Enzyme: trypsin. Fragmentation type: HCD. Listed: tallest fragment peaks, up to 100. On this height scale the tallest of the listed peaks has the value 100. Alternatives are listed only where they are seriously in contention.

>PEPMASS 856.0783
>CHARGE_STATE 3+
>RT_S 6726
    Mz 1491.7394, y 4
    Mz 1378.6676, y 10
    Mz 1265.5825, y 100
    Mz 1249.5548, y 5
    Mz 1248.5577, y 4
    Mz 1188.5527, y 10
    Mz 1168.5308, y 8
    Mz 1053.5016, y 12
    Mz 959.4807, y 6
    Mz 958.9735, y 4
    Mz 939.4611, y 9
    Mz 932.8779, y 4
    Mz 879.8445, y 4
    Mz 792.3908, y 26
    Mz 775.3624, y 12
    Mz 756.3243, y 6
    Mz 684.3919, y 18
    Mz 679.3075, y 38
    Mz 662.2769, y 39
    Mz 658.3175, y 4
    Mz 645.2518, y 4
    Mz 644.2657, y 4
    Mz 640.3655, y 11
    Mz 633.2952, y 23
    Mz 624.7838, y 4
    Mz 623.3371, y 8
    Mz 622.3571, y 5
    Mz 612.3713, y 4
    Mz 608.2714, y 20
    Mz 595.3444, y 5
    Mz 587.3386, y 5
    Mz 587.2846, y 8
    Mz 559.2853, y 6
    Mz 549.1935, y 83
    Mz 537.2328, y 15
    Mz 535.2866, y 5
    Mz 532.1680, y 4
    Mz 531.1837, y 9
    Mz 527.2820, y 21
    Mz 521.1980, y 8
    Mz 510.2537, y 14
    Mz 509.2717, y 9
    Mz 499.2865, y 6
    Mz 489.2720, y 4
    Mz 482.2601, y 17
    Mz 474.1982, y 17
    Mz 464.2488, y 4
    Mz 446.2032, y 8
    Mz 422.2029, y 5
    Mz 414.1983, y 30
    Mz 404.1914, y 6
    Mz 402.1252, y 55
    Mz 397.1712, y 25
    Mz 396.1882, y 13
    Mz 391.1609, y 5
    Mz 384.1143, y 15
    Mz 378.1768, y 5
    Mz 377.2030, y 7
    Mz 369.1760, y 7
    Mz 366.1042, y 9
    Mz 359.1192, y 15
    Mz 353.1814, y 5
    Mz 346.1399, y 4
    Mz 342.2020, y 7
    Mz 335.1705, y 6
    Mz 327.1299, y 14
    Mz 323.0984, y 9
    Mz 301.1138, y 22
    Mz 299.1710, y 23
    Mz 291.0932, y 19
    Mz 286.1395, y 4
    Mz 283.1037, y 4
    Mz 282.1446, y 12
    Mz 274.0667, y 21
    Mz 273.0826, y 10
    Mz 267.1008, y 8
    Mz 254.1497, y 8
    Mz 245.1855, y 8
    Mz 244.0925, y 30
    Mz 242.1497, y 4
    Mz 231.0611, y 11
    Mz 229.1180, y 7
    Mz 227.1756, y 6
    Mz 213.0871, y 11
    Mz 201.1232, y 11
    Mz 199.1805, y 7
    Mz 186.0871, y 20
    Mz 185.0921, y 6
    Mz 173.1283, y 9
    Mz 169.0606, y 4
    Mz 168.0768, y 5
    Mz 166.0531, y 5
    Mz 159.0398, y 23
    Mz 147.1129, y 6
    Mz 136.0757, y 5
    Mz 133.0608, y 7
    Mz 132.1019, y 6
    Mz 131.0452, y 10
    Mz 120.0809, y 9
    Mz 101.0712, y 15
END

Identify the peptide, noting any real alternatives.
(carb)-DDQFLLDGQLLPDNFIAAC(cam)TEK
Confidence: 0.99
Runners-up: n/a

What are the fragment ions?
147.1129 is y1, 377.2030 is y3, 537.2328 is y4, 608.2714 is y5, 679.3075 is y6, 792.3908 is y7, 939.4611 is y8, 1053.5016 is y9, 1168.5308 is y10, 1265.5825 is y11, 633.2952 is y11++, 1378.6676 is y12, 1491.7394 is y13, 159.0398 is b1, 274.0667 is b2, 402.1252 is b3, 549.1935 is b4, 662.2769 is b5, 775.3624 is b6, 1188.5527 is b10, 1248.5577 is y11-NH3, 624.7838 is y11-NH3++, 384.1143 is b3-H2O, 531.1837 is b4-H2O, 532.1680 is b4-NH3, 644.2657 is b5-H2O, 645.2518 is b5-NH3, 131.0452 is a1, 521.1980 is a4, 185.0921 is int. PD-CO, 186.0871 is int. GQ, 199.1805 is int. LL-CO, 201.1232 is int. LD-CO, 213.0871 is int. PD, 227.1756 is int. LL, 229.1180 is int. LD, 242.1497 is int. QL, 244.0925 is int. DQ, 286.1395 is int. LDG, 299.1710 is int. GQL, 301.1138 is int. DGQ, 327.1299 is int. PDN, 342.2020 is int. LLD, 391.1609 is int. DQF, 414.1983 is int. LDGQ, 474.1982 is int. PDNF, 489.2720 is int. FLLD, 587.2846 is int. PDNFI, 658.3175 is int. PDNFIA, 101.0712 is Imm-Q, 120.0809 is Imm-F, 1249.5548 is y11-NH3 isotope

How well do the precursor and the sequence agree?
Calculated m/z 856.0758 implies an error of +2.9 ppm.

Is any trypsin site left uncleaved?
Count: 0.

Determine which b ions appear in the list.
b1, b2, b3, b4, b5, b6 and b10.